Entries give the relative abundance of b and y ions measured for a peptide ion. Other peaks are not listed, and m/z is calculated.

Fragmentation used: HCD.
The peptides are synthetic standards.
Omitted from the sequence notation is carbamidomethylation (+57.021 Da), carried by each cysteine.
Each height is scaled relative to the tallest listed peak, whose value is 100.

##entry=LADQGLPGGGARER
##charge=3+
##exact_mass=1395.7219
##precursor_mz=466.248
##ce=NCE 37
| M/Z | height | ion |
| ----- | ----- | ----- |
| 175.119 | 22 | y1 |
| 185.128 | 16 | b2 |
| 300.155 | 4 | b3 |
| 304.162 | 3 | y2 |
| 323.175 | 2 | y6++ |
| 351.686 | 5 | y7++ |
| 400.212 | 100 | y8++ |
| 456.754 | 7 | y9++ |
| 485.265 | 23 | y10++ |
| 549.294 | 21 | y11++ |
| 588.321 | 1 | y5 |
| 606.808 | 13 | y12++ |
| 642.326 | 16 | y13++ |
| 645.343 | 3 | y6 |
| 702.364 | 7 | y7 |
| 799.417 | 28 | y8 |
| 969.522 | 2 | y10 |
END

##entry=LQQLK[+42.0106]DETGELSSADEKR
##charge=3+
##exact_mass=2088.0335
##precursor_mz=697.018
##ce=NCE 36
| M/Z | height | ion |
| ----- | ----- | ----- |
| 175.119 | 25 | y1 |
| 242.150 | 43 | b2 |
| 303.214 | 27 | y2 |
| 309.664 | 2 | y5++ |
| 353.180 | 15 | y6++ |
| 370.208 | 26 | b3 |
| 396.696 | 9 | y7++ |
| 432.257 | 27 | y3 |
| 453.238 | 5 | y8++ |
| 483.293 | 6 | b4 |
| 517.759 | 1 | y9++ |
| 528.272 | 2 | b9++ |
| 546.270 | 4 | y10++ |
| 547.283 | 13 | y4 |
| 596.794 | 4 | y11++ |
| 618.321 | 21 | y5 |
| 653.398 | 5 | b5 |
| 661.315 | 4 | y12++ |
| 705.353 | 46 | y6 |
| 718.829 | 6 | y13++ |
| 768.425 | 3 | b6 |
| 792.385 | 100 | y7 |
| 803.881 | 10 | y14++ |
| 860.423 | 6 | y15++ |
| 897.468 | 2 | b7 |
| 905.469 | 49 | y8 |
| 924.453 | 1 | y16++ |
| 1034.511 | 15 | y9 |
| 1055.537 | 3 | b9 |
| 1091.533 | 41 | y10 |
| 1184.579 | 2 | b10 |
| 1192.580 | 25 | y11 |
| 1321.623 | 13 | y12 |
| 1436.650 | 19 | y13 |
| 1606.755 | 4 | y14 |
END

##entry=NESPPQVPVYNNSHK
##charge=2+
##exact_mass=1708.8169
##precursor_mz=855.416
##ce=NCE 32
| M/Z | height | ion |
| ----- | ----- | ----- |
| 147.113 | 2 | y1 |
| 244.093 | 19 | b2 |
| 284.172 | 4 | y2 |
| 331.125 | 6 | b3 |
| 371.204 | 2 | y3 |
| 428.178 | 2 | b4 |
| 479.741 | 2 | y8++ |
| 485.247 | 3 | y4 |
| 599.290 | 5 | y5 |
| 641.831 | 11 | y11++ |
| 653.289 | 2 | b6 |
| 690.357 | 100 | y12++ |
| 733.873 | 5 | y13++ |
| 752.357 | 8 | b7 |
| 762.353 | 6 | y6 |
| 861.421 | 5 | y7 |
| 958.474 | 67 | y8 |
| 1057.542 | 9 | y9 |
| 1185.601 | 2 | y10 |
| 1282.654 | 17 | y11 |
| 1379.707 | 12 | y12 |
| 1466.739 | 2 | y13 |
END

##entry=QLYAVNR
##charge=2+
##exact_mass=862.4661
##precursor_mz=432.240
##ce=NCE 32
| M/Z | height | ion |
| ----- | ----- | ----- |
| 175.119 | 37 | y1 |
| 242.150 | 6 | b2 |
| 289.162 | 17 | y2 |
| 311.669 | 2 | y5++ |
| 388.230 | 34 | y3 |
| 405.213 | 2 | b3 |
| 459.267 | 69 | y4 |
| 622.331 | 100 | y5 |
| 735.415 | 9 | y6 |
END